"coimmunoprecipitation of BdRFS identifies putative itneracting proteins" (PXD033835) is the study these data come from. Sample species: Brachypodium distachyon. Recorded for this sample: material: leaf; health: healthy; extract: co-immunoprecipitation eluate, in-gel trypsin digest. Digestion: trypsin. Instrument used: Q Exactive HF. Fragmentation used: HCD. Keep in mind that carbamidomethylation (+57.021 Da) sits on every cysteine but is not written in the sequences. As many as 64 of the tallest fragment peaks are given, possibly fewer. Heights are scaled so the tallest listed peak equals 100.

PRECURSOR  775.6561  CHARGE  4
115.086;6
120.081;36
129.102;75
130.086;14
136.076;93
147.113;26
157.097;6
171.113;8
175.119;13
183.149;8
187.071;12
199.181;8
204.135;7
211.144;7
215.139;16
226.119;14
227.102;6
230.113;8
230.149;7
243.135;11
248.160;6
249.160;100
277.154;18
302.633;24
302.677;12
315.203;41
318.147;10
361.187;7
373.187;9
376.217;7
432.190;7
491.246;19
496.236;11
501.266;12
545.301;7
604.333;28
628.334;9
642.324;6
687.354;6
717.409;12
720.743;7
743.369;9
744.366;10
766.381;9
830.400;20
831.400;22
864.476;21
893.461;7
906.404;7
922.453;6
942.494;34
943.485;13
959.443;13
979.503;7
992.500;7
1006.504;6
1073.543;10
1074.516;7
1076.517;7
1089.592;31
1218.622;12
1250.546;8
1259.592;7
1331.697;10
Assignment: YIEEANKIDAYTQTKLEPQFLLDQTK (almost certain)
Mods: none; Formula: C140H219N33O46; Matched intensity: 65%; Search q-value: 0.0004; From protein: GST N-terminal domain-containing protein (LOC100842990, I1H6R7); Position in protein: 270-295; Neutral mass: 3098.595 Da; Residues whose order the peaks leave open: E3-D9, A10-K15, P18-Q19
Peaks accounted for:
y(1)+: 147.113
y(2)+: 248.160
y(3)+: 376.217
y(4)+: 491.246
y(5)+: 604.333
y(6)+: 717.409
y(7)+: 864.476
y(9)+: 1089.592
y(9)++: 545.301
y(10)+: 1218.622
y(11)+: 1331.697
y(25)+++: 979.503
b(2)+: 277.154
b(9)+: 1076.517
y(1)-H2O+: 129.102
y(1)-NH3+: 130.086
y(2)-H2O+: 230.149
b(7)-H2O+: 830.400
b(7)-NH3+: 831.400
b(8)-H2O+: 943.485
a(2)+: 249.160
internal-DA: 187.071
internal-IE-CO: 215.139
internal-PQ: 226.119
internal-EP: 227.102
internal-TQ: 230.113
internal-IE: 243.135
internal-PQF: 373.187
imm(F): 120.081
imm(Y): 136.076